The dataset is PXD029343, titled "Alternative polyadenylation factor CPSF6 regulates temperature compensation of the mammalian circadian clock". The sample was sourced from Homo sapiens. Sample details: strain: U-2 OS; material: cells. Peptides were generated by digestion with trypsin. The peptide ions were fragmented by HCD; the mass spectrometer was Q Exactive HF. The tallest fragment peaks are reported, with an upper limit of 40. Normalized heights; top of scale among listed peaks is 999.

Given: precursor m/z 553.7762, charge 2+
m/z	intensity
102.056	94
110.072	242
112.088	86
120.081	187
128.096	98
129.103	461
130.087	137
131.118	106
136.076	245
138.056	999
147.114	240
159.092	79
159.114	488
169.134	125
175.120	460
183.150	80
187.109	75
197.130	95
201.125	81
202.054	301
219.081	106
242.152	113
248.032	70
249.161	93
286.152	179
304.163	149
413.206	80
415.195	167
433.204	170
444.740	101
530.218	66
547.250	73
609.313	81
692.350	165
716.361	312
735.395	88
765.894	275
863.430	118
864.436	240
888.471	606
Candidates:
1. AM(ox)PVSELTDK	moderate
Measured neutral mass: 1105.538 Da
Peak assignments: y1+ (147.11), y6+ (692.35), y8+ (888.47), y8++ (444.74), b2+ (219.08), y1-H2O+ (129.10), y1-NH3+ (130.09), Imm-E (102.06)